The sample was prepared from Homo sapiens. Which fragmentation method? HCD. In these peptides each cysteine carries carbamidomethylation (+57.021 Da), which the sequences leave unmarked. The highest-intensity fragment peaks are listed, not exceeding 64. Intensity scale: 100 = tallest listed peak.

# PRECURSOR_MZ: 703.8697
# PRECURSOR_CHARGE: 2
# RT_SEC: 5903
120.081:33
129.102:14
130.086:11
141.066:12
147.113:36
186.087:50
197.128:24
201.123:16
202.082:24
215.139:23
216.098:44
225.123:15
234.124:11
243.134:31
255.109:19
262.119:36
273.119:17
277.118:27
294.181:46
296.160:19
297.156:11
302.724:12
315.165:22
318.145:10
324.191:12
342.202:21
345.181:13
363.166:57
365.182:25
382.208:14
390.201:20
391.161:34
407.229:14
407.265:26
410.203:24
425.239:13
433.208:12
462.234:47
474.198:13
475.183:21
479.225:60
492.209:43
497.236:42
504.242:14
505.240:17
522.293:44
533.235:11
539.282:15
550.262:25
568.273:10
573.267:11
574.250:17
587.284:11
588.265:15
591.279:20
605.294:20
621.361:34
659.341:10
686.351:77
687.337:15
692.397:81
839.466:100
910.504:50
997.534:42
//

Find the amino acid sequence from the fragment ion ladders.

Taking the precursor at m/z 703.8697 with its charge of 2+, we get a neutral mass of 1405.725 Da.

y series, read from the C-terminus, beginning at water plus a proton (19.018):
y1 147.113: +128.095 = K
y2 294.181: +147.068 = F
y3 407.265: +113.084 = L/I
y4 522.293: +115.028 = D
y5 621.361: +99.068 = V
y6 692.397: +71.036 = A
y7 839.466: +147.069 = F
y8 910.504: +71.038 = A
y9 997.534: +87.030 = S
What is left from the last y ion to MH+: 409.20 = residues left unassigned

b series read N-terminus first; origin at a proton (1.007):
b 225.123: +224.116 = residues left unassigned
b 296.160: +71.037 = A
b 410.203: +114.043 = N
b 497.236: +87.033 = S
b 568.273: +71.037 = A

Result: <gap 224.116>ANSAFAVDLFK, incomplete where a mass is shown. Any L could be I.

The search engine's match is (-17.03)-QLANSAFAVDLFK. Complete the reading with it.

Gap 224.116 -> (-17.03)-QL (224.116)
Total: 1405.724 Da calculated, 1405.725 Da from the precursor.

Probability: 0.99
Interpreted peaks: y1 147.113 | y2 294.181 | y3 407.265 | y4 522.293 | y5 621.361 | y6 692.397 | y7 839.466 | y8 910.504 | y9 997.534 | b2 225.123 | b3 296.160 | b4 410.203 | b5 497.236 | b6 568.273 | y1-H2O 129.102 | y1-NH3 130.086 | b5-H2O 479.225 | b6-H2O 550.262 | a2 197.128 | a4 382.208 | AN internal 186.087 | NS internal 202.082 | ANS-H2O internal 255.109 | ANS internal 273.119 | FAVD internal 433.208 | imm. F 120.081